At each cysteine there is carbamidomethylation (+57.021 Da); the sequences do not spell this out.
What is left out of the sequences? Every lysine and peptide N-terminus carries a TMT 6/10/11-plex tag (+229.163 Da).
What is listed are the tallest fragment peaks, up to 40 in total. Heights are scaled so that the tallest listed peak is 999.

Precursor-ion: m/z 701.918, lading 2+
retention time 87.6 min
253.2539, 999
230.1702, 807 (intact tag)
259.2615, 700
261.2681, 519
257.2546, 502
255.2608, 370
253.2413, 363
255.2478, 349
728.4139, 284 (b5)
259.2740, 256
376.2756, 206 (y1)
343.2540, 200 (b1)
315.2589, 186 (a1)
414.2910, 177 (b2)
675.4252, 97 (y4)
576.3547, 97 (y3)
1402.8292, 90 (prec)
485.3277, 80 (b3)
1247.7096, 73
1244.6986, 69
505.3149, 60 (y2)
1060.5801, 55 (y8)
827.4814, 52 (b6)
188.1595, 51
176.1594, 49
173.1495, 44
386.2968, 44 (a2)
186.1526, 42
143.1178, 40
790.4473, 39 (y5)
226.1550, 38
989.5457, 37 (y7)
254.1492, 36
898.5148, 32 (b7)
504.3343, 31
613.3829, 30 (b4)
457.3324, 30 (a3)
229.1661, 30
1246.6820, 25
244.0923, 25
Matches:
#1 LAAQDVAEK [99%]
PTMs: only the fixed ones
Formula: C56[13C]8H109N13[15N]2O19
Calculated monoisotopic mass: 1401.8233 Da
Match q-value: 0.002
Protein match: Small subunit ribosomal protein S14e (MGAL_10B035440, A0A8B6EGQ2)
Position in protein: 84-92
Species: Mytilus galloprovincialis
Cleavage: one end was not made by the enzyme
Order not fixed by the main ion series: none

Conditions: Species sampled: Mytilus galloprovincialis. Experimental condition: material: oocytes; multiplexed conditions: seawater control, DMSO 1.5 M, ethylene glycol 1.5 M, each cryoprotectant with flash freezing or monitored slow freezing; fraction: 3. Protein digestion was performed with trypsin. The data come from LTQ Orbitrap Elite.